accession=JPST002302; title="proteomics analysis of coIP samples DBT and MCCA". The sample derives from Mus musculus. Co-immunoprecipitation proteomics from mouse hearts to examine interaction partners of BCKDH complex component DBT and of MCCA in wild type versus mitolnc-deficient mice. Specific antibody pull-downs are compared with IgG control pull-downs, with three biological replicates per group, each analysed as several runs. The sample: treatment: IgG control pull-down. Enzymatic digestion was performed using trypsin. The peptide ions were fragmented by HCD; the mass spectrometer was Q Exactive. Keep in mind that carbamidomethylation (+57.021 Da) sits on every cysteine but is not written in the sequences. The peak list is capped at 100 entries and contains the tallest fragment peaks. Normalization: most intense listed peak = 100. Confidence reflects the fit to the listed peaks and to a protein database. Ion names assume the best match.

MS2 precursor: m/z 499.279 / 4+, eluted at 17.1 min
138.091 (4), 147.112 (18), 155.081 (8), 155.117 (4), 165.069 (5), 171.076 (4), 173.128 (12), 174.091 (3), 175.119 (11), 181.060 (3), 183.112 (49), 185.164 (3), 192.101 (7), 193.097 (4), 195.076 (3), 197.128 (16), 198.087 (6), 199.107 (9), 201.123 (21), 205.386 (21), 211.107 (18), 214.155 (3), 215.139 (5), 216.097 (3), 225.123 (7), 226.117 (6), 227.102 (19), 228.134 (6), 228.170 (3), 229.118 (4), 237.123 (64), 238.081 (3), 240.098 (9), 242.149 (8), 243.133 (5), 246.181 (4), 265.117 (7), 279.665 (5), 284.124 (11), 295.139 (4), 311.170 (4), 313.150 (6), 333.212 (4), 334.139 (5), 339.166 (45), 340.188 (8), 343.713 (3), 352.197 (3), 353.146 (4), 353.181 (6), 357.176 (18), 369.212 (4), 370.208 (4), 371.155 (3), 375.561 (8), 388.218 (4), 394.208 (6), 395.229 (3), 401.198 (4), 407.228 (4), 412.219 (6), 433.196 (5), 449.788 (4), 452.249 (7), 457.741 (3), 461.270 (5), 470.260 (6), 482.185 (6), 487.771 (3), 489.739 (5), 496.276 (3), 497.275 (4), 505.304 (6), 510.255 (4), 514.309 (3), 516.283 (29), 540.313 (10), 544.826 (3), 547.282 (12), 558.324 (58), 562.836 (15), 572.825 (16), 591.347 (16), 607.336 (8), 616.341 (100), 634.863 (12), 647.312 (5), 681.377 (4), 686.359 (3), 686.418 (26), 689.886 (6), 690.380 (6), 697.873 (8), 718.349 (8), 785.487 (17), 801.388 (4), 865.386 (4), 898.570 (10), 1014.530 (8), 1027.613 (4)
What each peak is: 147.112 y1 | 198.087 int. GAS-H2O | 201.123 a2 | 211.107 b2-H2O | 216.097 int. GAS | 226.117 int. PGA | 228.170 y2-H2O | 229.118 b2 | 246.181 y2 | 279.665 y6^2 | 284.124 int. GPE | 313.150 int. PGAS | 333.212 y3 | 339.166 b3-H2O | 340.188 int. PEL | 343.713 y7^2 | 357.176 b3 | 370.208 int. QLQ | 371.155 int. SGPE | 375.561 y11^3 | 412.219 int. PGASV | 449.788 y9^2 | 452.249 b4-H2O | 461.270 y5 | 470.260 b4 | 505.304 y10-H2O^2 | 514.309 y10^2 | 540.313 y6-H2O | 558.324 y6 | 562.836 y11^2 | 591.347 y12^2 | 634.863 y13^2 | 686.418 y7 | 689.886 y14-H2O^2 | 690.380 y14-NH3^2 | 785.487 y8 | 898.570 y9 | 1027.613 y10
Suggested sequence: EVQLQQSGPELVKPGASVK
Certainty: high
Modified residues: none
Chemical formula: C87H148N24O29
Cleavages seen: 15 of 18
Precursor neutral mass: 1993.087 Da